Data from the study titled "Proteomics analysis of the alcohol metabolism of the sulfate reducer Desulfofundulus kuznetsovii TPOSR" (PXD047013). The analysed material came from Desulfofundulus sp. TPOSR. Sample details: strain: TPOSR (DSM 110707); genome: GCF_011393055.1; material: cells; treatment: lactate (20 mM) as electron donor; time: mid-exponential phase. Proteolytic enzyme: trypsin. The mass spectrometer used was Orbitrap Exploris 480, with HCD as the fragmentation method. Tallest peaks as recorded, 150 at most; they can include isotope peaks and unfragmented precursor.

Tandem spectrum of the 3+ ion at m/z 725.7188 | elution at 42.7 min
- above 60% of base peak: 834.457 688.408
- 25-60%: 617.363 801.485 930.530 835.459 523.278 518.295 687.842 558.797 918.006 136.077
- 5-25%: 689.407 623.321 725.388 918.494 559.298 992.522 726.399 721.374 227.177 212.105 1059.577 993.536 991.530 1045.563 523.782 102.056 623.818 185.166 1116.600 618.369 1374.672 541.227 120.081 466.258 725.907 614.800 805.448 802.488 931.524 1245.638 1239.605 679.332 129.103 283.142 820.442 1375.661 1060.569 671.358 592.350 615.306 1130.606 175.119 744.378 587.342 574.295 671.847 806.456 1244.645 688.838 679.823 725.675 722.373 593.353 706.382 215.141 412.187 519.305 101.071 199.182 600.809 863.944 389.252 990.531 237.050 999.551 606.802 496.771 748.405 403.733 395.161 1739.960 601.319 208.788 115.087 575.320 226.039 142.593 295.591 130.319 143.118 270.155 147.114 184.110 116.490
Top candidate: PPLHEFLPNAEELAVEITR [90%]
Modified residues: none
Molecular formula: C99H155N25O30
Error: -1.2 ppm
Bond coverage: 13 of 18
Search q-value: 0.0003
Protein match: Pyruvate, phosphate dikinase (SAMN02745219_00017, A0A1M6A5N3)
Specificity: one end was not made by the enzyme
Order not fixed by the main ion series: P1-E5, I17-T18
Marked peaks:
102.056,immonium E
120.081,immonium F
175.119,y1
184.110,int(PN-CO)
212.105,int(PN)
215.141,int(IT)
283.142,int(PNA)
389.252,y3
412.187,int(PNAE)
466.258,b8^2+
518.295,y4
523.278,b9^2+
523.782,b9^2+ isotope
541.227,int(PNAEE)
558.797,b10^2+
559.298,b10^2+ isotope
574.295,b5
614.800,b11-NH3^2+
615.306,b11-NH3^2+ isotope
617.363,y5
618.369,y5 isotope
623.321,b11^2+
623.818,b11^2+ isotope
671.358,y12^2+
679.332,b12-NH3^2+
687.842,b12^2+
688.408,y6
689.407,y6 isotope
721.374,b6
722.373,b6 isotope
744.378,b13^2+
801.485,y7
802.488,y7 isotope
806.456,a7
820.442,b15-H2O^2+
834.457,b7
835.459,b7 isotope
930.530,y8
992.522,b18-NH3^2+
1045.563,b9
1059.577,y9
1116.600,b10
1130.606,y10
1244.645,y11
1245.638,b11
1374.672,b12